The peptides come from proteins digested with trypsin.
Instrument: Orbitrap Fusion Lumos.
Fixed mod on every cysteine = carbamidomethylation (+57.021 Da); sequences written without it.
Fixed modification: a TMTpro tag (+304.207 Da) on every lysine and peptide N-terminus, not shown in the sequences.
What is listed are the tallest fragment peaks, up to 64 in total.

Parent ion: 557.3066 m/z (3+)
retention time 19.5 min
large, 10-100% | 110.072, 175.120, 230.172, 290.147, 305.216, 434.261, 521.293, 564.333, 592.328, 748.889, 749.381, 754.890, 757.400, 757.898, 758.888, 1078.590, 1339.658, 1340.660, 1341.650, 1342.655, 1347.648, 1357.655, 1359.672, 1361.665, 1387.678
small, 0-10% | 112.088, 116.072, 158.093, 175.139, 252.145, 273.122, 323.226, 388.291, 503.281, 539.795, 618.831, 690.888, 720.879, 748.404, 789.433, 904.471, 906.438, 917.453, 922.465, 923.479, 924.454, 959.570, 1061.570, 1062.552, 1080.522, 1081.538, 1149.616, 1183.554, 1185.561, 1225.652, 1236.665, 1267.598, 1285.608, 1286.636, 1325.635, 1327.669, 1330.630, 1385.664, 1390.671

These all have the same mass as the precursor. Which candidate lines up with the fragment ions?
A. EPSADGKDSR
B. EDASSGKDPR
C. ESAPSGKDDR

Which one? C, ESAPSGKDDR.

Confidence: 99%
Fragment assignments: 112.088 = immonium R-17; 158.093 = y1-17; 175.120 = y1; 273.122 = y2-17; 290.147 = y2; 305.216 = whole tag; 434.261 = b1; 503.281 = b2-18; 521.293 = b2; 539.795 = y7^2+; 564.333 = a3; 592.328 = b3; 618.831 = y9^2+; 690.888 = b8^2+; 748.404 = b9^2+; 904.471 = internal-PSGKDD; 1061.570 = y7-17; 1078.590 = y7; 1149.616 = y8; 1236.665 = y9